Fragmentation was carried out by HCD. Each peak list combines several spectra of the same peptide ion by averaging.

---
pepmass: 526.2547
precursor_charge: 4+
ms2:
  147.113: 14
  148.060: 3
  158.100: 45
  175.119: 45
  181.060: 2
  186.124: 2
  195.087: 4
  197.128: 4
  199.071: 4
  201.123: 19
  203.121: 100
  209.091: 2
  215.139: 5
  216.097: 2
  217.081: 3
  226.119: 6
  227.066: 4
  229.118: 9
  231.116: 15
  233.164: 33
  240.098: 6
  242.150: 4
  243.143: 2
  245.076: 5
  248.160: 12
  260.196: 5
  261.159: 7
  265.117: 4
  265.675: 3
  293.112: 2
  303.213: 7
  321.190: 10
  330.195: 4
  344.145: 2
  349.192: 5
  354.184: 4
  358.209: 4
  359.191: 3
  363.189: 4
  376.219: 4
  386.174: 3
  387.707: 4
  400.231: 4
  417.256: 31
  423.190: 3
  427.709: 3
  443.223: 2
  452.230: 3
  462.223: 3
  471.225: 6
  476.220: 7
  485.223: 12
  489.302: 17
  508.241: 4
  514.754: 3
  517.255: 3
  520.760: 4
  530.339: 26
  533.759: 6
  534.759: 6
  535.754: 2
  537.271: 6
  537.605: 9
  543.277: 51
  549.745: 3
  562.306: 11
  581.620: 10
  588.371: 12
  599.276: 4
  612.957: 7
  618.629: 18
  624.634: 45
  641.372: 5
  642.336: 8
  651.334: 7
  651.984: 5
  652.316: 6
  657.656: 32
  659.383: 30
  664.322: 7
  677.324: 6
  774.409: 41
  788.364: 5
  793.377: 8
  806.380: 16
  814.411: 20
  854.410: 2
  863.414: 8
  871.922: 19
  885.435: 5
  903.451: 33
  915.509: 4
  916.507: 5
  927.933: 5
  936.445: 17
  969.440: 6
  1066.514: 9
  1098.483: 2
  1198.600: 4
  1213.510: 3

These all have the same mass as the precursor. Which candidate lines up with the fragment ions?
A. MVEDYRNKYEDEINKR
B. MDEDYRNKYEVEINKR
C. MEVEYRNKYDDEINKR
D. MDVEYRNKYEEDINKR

Answer: A
Ion matches (b and y): 21 for A, 8 for B, 12 for C and 14 for D.

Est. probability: 0.99
Fragment annotation:
175.12  y1
303.21  y2
417.26  y3
530.34  y4
265.68  y4^2+
659.38  y5
330.20  y5^2+
774.41  y6
387.71  y6^2+
903.45  y7
452.23  y7^2+
1066.51  y8
533.76  y8^2+
814.41  y12^2+
543.28  y12^3+
871.92  y13^2+
581.62  y13^3+
936.45  y14^2+
624.63  y14^3+
657.66  y15^3+
231.12  b2
400.23  y3-NH3
641.37  y5-H2O
321.19  y5-H2O^2+
885.44  y7-H2O
443.22  y7-H2O^2+
863.41  y13-NH3^2+
927.93  y14-NH3^2+
203.12  a2
201.12  internal VE-CO
217.08  internal ED-CO
227.07  internal ED-H2O
229.12  internal VE
243.14  internal NK
245.08  internal ED
265.12  internal YE-CO
293.11  internal YE
344.15  internal VED
562.31  internal YRNK